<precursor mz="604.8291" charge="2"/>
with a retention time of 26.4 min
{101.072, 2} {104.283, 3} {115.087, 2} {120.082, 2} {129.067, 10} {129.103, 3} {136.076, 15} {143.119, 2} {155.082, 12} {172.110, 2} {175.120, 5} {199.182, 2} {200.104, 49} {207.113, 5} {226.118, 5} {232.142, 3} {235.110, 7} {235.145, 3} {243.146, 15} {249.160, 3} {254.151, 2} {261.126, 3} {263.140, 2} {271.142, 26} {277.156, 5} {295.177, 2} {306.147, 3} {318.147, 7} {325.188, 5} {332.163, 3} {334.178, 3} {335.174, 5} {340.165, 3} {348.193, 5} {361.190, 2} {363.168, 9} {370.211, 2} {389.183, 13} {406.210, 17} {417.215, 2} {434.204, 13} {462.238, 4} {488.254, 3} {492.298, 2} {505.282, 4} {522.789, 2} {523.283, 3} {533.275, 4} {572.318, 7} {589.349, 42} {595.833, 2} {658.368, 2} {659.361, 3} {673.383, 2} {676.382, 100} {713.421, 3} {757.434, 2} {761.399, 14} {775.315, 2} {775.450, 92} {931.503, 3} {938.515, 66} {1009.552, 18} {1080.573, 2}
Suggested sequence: AGAAYVSPFLGR
Confidence: 0.99
Also possible: n/a
Taxon: Acididesulfobacillus acetoxydans
Labelled peaks:
a2 101.072
F immonium 120.082
b2 129.067
Y immonium 136.076
a3 172.110
y1 175.120
b3 200.104
internal AY-28 207.113
y2 232.142
internal AY 235.110
internal YV-28 235.145
a4 243.146
internal YV 263.140
b4 271.142
internal AAY 306.147
internal SPF 332.163
internal AYV 334.178
internal GAAY 363.168
a5 406.210
b5 434.204
y4 492.298
y9^2 505.282
b6 533.275
y5-17 572.318
y5 589.349
y6-18 658.368
y6-17 659.361
y6 676.382
y7-18 757.434
y7 775.450
y8 938.515
y9 1009.552

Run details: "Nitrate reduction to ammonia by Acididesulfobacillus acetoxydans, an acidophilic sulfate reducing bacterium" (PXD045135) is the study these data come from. In terms of species, the sample is from Acididesulfobacillus acetoxydans. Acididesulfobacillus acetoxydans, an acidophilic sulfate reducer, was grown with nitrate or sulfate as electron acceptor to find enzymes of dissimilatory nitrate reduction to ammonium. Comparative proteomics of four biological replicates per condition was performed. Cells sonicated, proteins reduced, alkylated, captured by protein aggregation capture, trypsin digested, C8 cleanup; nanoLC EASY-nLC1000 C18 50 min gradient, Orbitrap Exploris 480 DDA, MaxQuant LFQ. Sample details: strain: DSM 29876; material: cells; medium: anoxic basal medium with glycerol and yeast extract; time: mid-exponential phase; treatment: nitrate as electron acceptor (20 mM nitrate). The peptides come from proteins digested with trypsin. Data were collected with HCD fragmentation on Orbitrap Exploris 480.